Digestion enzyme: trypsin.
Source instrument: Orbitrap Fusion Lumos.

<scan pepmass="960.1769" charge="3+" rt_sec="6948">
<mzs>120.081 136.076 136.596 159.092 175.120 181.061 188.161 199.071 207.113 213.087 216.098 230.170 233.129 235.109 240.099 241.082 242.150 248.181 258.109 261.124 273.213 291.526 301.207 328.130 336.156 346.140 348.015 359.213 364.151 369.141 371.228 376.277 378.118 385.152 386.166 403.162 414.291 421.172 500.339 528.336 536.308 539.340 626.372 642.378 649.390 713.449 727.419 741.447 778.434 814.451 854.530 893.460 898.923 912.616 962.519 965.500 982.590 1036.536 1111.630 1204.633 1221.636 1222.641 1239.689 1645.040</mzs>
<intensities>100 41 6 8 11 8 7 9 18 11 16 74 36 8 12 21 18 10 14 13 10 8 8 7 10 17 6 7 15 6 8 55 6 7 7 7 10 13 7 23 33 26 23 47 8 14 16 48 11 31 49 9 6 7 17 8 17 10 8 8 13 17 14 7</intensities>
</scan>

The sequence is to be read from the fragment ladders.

The precursor sits at m/z 960.1769 with charge 3+, so the neutral mass is 2877.509 Da.

y ions in order from the C-terminus, measured from water plus a proton (19.018):
y1 376.277: +357.259 = K(+229.16)
y2 536.308: +160.031 = C(+57.02)
y3 649.390: +113.082 = L/I
y4 778.434: +129.044 = E
y5 893.460: +115.026 = D
Beyond the last y ion, up to the whole peptide (MH+): 1985.06 = a stretch that the mass alone does not identify

b ladder (N-terminus first), start = proton (1.007):
b1 301.207: +300.200 = A with the terminal +229.16
b2 414.291: +113.084 = L/I
b3 528.336: +114.045 = N
b4 642.378: +114.042 = N
b5 741.447: +99.069 = V
b6 854.530: +113.083 = L/I
b7 982.590: +128.060 = Q
b8 1111.630: +129.040 = E
b9 1239.689: +128.059 = Q

The complement of y 893.460 lies 746.37 from b 1239.689: a stretch that the mass alone does not identify

Together the steps give (+229.16)-ALNNVLQEQ[746.37]DELC(+57.02)K(+229.16), with each open stretch written as its mass. L stands for leucine or isoleucine, which have the same mass.

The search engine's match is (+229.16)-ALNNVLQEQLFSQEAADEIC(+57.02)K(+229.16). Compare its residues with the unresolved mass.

LFSQEAA weighs 746.360, for the gap of 746.37.
The whole peptide comes to 2877.495 Da, against 2877.509 measured.

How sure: high
Ion assignments:
| m/z | ion |
|---|---|
| 376.28 | y1 +K(+229.16) |
| 536.31 | y2 +C(+57.02) |
| 649.39 | y3 +I |
| 778.43 | y4 +E |
| 893.46 | y5 +D |
| 301.21 | b1 +(+229.16)-A |
| 414.29 | b2 +L |
| 528.34 | b3 +N |
| 642.38 | b4 +N |
| 741.45 | b5 +V |
| 854.53 | b6 +L |
| 982.59 | b7 +Q |
| 1111.63 | b8 +E |
| 1239.69 | b9 +Q |
| 273.21 | a1 |
| 500.34 | a3 |
| 713.45 | a5 |
| 207.11 | internal-FS-28 |
| 216.10 | internal-SQ |
| 235.11 | internal-FS |
| 240.10 | internal-QE-18 |
| 242.15 | internal-LQ |
| 258.11 | internal-QE |
| 385.15 | internal-EIC(+57.02)-18 |
| 386.17 | internal-QEQ |
| 403.16 | internal-EIC(+57.02) |
| 120.08 | imm(F) |
| 230.17 | intact tag |